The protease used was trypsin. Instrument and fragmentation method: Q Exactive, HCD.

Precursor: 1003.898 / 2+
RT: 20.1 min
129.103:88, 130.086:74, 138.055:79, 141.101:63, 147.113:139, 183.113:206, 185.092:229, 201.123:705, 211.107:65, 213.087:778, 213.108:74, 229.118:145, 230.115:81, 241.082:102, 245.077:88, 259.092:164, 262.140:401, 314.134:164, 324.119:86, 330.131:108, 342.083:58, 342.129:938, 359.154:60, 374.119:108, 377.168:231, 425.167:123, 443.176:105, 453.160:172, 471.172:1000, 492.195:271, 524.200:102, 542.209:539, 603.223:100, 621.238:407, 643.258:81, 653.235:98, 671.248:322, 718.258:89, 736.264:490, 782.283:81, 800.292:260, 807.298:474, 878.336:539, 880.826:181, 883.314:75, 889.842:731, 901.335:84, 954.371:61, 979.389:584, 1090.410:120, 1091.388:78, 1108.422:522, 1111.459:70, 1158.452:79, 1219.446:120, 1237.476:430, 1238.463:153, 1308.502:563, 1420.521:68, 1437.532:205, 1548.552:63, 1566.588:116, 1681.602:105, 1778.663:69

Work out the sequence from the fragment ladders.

The 2+ precursor at m/z 1003.898 corresponds to a neutral mass of 2005.781 Da.

The y ladder begins at 19.018 (water plus a proton) and is read from the C-terminus:
y1 147.113: +128.095 = K
y2 262.140: +115.027 = D
y3 377.168: +115.028 = D
y4 492.195: +115.027 = D
y5 621.238: +129.043 = E
y6 736.264: +115.026 = D
y7 807.298: +71.034 = A
y8 878.336: +71.038 = A
y9 979.389: +101.053 = T
y10 1108.422: +129.033 = E
y11 1237.476: +129.054 = E
y12 1308.502: +71.026 = A
y13 1437.532: +129.030 = E
y14 1566.588: +129.056 = E
y15 1681.602: +115.014 = D
y16 1778.663: +97.061 = P
From the final y ion to the whole peptide (MH+): 228.13 = a mass that would fit D + L/I, or E + V

What the steps support is [228.13]PDEEAEETAADEDDDK; they leave the rest open.

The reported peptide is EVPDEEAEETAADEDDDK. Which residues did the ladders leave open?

228.13 = EV (calculated 228.111)
Calculated mass 2005.776 Da; observed 2005.781 Da.

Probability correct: 99%
Peak labels:
129.103  y1-H2O
130.086  y1-NH3
147.113  y1
185.092  int(PD-CO)
201.123  a2
211.107  b2-H2O
213.087  int(PD)
229.118  b2
241.082  int(EE-H2O)
245.077  int(DE)
259.092  int(EE)
262.140  y2
324.119  int(PDE-H2O)
330.131  int(EEA)
342.129  int(PDE)
359.154  y3-H2O
374.119  int(DEE)
377.168  y3
471.172  int(PDEE)
492.195  y4
542.209  int(PDEEA)
603.223  y5-H2O
621.238  y5
671.248  int(PDEEAE)
718.258  y6-H2O
736.264  y6
807.298  y7
878.336  y8
880.826  y16-H2O²⁺
889.842  y16²⁺
979.389  y9
1090.410  y10-H2O
1091.388  y10-NH3
1108.422  y10
1111.459  b10-H2O
1219.446  y11-H2O
1237.476  y11
1308.502  y12
1420.521  y13-NH3
1437.532  y13
1548.552  y14-H2O
1566.588  y14
1681.602  y15
1778.663  y16